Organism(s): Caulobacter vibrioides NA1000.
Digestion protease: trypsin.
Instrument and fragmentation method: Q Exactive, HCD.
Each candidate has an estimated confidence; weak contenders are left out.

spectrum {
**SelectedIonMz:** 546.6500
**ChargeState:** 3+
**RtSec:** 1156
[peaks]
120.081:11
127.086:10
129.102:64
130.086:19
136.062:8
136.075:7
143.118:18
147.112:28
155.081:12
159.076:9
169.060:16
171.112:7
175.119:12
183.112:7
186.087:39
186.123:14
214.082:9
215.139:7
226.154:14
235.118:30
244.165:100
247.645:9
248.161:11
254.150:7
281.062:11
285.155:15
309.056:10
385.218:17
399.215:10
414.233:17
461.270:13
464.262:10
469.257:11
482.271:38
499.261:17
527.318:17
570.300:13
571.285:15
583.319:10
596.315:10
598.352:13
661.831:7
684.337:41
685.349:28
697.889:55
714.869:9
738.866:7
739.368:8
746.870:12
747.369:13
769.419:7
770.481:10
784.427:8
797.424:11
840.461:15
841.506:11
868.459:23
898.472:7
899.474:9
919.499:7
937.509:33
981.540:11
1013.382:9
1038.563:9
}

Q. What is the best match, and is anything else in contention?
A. RAAAEANLALGKLDPK
Confidence: near certain

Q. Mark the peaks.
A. 129.102 [y1-H2O]; 130.086 [y1-NH3]; 147.112 [y1]; 226.154 [y2-H2O]; 244.165 [y2]; 399.215 [b8^2]; 414.233 [int GKLD]; 482.271 [b10-H2O^2]; 499.261 [b5]; 570.300 [b6]; 684.337 [b7]; 697.889 [b14^2]; 770.481 [y7]; 797.424 [b8]; 840.461 [a9]; 841.506 [y8]; 868.459 [b9]; 981.540 [b10]; 1038.563 [b11]